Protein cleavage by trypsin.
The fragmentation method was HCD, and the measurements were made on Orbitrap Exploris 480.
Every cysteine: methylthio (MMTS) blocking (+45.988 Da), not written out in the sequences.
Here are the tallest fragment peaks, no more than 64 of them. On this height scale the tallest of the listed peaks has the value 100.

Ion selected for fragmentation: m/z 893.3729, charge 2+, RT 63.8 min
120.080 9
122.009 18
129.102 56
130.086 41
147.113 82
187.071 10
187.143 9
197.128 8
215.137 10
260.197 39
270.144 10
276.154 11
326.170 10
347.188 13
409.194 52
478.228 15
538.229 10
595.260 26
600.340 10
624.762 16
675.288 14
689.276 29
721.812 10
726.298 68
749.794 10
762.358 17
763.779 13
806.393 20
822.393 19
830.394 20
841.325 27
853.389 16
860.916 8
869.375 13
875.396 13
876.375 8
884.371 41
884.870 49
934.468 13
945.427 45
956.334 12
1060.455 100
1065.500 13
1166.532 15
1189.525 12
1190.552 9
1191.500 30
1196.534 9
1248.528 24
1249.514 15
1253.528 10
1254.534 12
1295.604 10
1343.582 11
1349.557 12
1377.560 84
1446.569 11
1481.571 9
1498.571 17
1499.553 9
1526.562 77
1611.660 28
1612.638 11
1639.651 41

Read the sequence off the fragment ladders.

For the precursor at m/z 893.3729 in charge state 2+, the neutral mass is 1784.731 Da.

Reading the y ions from the C-terminus, with water plus a proton (19.018) as the start:
y1 147.113: +128.095 = K
y2 260.197: +113.084 = L/I
y3 409.194: +148.997 = C(+45.99)
y4 538.229: +129.035 = E
y5 595.260: +57.031 = G
y6 726.298: +131.038 = M
y7 841.325: +115.027 = D
y8 956.334: +115.009 = D
y? 1498.571: +542.237 = an unresolved gap
y? 1611.660: +113.089 = L/I
Gap between the last y ion and the whole peptide (MH+): 174.08 = a mass that would fit S + S

Reading the b ions from the N-terminus, with a proton (1.007) as the start:
b? 600.340: +599.333 = an unresolved gap
b? 830.394: +230.054 = a mass that would fit D + D
b? 945.427: +115.033 = D
b? 1060.455: +115.028 = D
b? 1191.500: +131.045 = M
b? 1248.528: +57.028 = G
b? 1377.560: +129.032 = E
b? 1526.562: +149.002 = C(+45.99)
b? 1639.651: +113.089 = L/I
Gap from the last b ion to MH+ - H2O: 128.08 = K

Between the cleavages of b 600.340 and y 1498.571, by the precursor mass: 312.17 = an unresolved gap

Together the steps give [174.08]L[312.17][230.054]DDMGECLK, with each open stretch written as its mass. L is written for L/I.

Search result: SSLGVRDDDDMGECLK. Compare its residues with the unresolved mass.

174.08: SS, 174.064 by calculation
312.17: GVR, 312.191 by calculation
230.054: DD, 230.054 by calculation
Calculated mass 1784.738 Da; observed 1784.731 Da.

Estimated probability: 99%
Explained peaks: y1+ = 147.11 | y2+ = 260.20 | y3+ = 409.19 | y4+ = 538.23 | y5+ = 595.26 | y6+ = 726.30 | y7+ = 841.33 | y8+ = 956.33 | y13+ = 1498.57 | y13++ = 749.79 | y14+ = 1611.66 | b6+ = 600.34 | b8+ = 830.39 | b9+ = 945.43 | b10+ = 1060.46 | b11+ = 1191.50 | b12+ = 1248.53 | b12++ = 624.76 | b13+ = 1377.56 | b13++ = 689.28 | b14+ = 1526.56 | b14++ = 763.78 | b15+ = 1639.65 | y1-H2O+ = 129.10 | y1-NH3+ = 130.09 | y13-NH3+ = 1481.57 | b3-H2O+ = 270.14 | a13+ = 1349.56 | prec-H2O++ = 884.37 | prec-NH3++ = 884.87 | int GE = 187.07